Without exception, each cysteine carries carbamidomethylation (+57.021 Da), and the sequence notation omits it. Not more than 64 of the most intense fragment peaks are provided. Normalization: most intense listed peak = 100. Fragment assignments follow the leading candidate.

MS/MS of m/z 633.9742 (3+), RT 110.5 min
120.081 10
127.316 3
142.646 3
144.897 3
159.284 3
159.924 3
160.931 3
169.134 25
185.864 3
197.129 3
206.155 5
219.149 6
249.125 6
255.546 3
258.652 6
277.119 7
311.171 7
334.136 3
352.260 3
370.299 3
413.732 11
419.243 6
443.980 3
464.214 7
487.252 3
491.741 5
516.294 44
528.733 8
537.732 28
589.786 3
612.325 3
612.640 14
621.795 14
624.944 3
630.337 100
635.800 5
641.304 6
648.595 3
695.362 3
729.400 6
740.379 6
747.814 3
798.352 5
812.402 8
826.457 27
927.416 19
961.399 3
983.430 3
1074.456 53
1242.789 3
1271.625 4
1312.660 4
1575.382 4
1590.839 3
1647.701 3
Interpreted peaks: {"419.243": "y3 +PFR", "516.294": "y4 +P", "258.652": "y4++", "630.337": "y5 +N", "729.400": "y6 +V", "826.457": "y7 +P", "413.732": "y7++", "487.252": "y8++ +M[+15.9949]", "277.119": "b2 +FE", "334.136": "b3 +G", "812.402": "b7", "927.416": "b8 +D", "464.214": "b8++", "1074.456": "b9 +M[+15.9949]", "537.732": "b9++", "635.800": "b11++ +PV", "528.733": "b9-H2O++", "249.125": "a2", "612.640": "precursor-CH4SO+++", "169.134": "internal PV-CO", "197.129": "internal PV", "311.171": "internal PVN", "120.081": "imm F"}
Proposed peptide: FEGIHDIDM[+15.9949]PVNPPFR
Assignment confidence: near certain
Monoisotopic mass: 1898.8985 Da
Error: +1.2 ppm
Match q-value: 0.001
Organism: Saccharomyces cerevisiae
Peptide ends: one end was not made by the enzyme
Residues whose order the peaks leave open: F1-E2, I4-I7, P14-R16

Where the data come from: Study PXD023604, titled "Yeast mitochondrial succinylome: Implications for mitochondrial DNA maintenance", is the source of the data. Sample organism: Saccharomyces cerevisiae. Mitoplast proteins acetone-precipitated, reduced, alkylated, trypsin-digested, oxidised with H2O2, C18 SPE; 5% kept for protein background, 95% enriched with anti-succinyllysine antibody resin; LC-MS/MS on LTQ Orbitrap Elite. Experimental condition: material: mitochondria (mitoplasts); genotype: wild type; extract: anti-succinyllysine enrichment. Proteolysis: trypsin. Tandem mass spectra were obtained on LTQ Orbitrap Elite by means of HCD fragmentation.